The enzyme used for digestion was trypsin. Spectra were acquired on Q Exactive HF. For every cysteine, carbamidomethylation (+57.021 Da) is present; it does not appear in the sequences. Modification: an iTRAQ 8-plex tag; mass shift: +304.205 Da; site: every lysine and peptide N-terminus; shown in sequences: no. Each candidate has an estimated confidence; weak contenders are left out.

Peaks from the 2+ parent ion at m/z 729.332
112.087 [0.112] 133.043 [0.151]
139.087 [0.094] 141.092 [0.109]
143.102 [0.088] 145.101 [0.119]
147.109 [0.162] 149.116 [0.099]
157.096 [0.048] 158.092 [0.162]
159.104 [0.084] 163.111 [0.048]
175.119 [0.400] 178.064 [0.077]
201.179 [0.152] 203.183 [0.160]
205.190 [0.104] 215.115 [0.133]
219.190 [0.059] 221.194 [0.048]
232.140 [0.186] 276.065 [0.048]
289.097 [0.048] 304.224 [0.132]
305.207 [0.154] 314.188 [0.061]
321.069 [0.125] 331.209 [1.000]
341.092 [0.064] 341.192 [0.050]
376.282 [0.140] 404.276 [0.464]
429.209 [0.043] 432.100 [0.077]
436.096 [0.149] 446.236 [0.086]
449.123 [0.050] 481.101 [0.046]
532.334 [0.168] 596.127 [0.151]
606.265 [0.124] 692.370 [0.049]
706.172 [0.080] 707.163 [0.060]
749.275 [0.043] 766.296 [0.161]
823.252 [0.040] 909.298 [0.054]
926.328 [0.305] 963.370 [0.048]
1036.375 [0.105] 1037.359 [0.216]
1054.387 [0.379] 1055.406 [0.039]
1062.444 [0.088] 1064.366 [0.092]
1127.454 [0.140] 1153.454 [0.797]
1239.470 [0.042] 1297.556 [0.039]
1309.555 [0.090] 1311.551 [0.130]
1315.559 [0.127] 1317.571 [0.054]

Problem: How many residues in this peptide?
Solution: It has 9 residues.

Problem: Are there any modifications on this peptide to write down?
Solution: Modifications to report: none.

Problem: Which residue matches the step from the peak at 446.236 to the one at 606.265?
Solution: The separation is 160.029, consistent with cysteine (C) with carbamidomethylation at residue mass 160.031.

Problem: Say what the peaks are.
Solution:
175.12 → y1 +R
232.14 → y2 +G
331.21 → y3 +V
446.24 → y4 +D
606.27 → y5 +C
766.30 → y6 +C
926.33 → y7 +C
1054.39 → y8 +Q
692.37 → b3 +VQC
1127.45 → b6 +CCD
158.09 → y1-NH3
215.12 → y2-NH3
429.21 → y4-NH3
749.28 → y6-NH3
909.30 → y7-NH3
1036.38 → y8-H2O
1037.36 → y8-NH3
376.28 → a1
157.10 → int. VG
276.07 → int. CD
289.10 → int. QC
321.07 → int. CC
436.10 → int. CCD
481.10 → int. CCC
596.13 → int. CCCD
112.09 → R-NH3 immonium
133.04 → C(cam) immonium

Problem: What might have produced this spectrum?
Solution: VQCCCDVGR
Match confidence: 99%

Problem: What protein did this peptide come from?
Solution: Fibrillin-1 (A0A8C2NW57), residues 356 to 364 (shared; other genes: 1).

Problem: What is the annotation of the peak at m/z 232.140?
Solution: m/z 232.140 is labelled y2, which refers to the last 2 residues (GR), charge 1+.